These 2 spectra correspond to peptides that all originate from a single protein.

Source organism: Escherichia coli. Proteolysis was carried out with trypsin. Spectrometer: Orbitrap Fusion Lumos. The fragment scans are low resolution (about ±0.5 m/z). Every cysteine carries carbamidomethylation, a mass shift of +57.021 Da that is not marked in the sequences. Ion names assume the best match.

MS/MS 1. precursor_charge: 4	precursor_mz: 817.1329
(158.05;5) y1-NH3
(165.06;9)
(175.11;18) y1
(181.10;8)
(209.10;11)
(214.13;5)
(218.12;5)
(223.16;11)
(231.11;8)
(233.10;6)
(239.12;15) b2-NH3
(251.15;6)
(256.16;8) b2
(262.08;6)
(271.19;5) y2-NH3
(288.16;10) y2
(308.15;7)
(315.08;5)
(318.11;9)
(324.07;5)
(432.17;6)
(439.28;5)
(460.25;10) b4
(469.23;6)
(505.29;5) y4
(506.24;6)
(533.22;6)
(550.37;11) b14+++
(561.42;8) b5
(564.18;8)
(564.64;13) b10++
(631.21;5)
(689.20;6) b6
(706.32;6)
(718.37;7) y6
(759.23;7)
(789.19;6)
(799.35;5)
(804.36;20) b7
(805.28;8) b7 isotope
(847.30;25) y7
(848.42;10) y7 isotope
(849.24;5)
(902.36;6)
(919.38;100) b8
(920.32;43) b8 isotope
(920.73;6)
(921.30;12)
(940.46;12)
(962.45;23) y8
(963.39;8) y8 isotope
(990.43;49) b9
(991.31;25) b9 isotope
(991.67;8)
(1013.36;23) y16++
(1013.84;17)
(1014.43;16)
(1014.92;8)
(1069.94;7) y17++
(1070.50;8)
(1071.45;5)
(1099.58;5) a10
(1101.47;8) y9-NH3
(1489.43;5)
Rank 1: VRGFTQDDAHIFCTEEQIRDEVNGCIR [99%]

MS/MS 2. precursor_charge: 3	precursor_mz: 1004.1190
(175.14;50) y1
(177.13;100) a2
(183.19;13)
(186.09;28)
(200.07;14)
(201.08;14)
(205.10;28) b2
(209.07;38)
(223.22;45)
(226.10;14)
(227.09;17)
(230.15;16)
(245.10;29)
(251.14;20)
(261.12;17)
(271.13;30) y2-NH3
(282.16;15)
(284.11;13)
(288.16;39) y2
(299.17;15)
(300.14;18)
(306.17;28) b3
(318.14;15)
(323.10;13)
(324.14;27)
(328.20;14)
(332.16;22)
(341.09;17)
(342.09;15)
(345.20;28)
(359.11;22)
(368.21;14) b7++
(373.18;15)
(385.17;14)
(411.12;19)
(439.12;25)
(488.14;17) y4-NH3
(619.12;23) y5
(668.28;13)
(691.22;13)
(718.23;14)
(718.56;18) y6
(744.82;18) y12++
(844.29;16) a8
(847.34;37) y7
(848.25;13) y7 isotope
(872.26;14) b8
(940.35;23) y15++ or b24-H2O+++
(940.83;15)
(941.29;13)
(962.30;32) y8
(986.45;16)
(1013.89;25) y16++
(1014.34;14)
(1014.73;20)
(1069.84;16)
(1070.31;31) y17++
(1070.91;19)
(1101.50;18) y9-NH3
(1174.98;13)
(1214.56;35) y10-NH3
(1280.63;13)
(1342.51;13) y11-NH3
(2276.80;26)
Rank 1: GFTQDDAHIFCTEEQIRDEVNGCIR [99%]

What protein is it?
Threonine--tRNA ligase (thrS, Q8XE27).

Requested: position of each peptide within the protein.
VRGFTQDDAHIFCTEEQIRDEVNGCIR (376-402), GFTQDDAHIFCTEEQIRDEVNGCIR (378-402).

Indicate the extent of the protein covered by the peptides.
4%, that is 27 of 642 residues.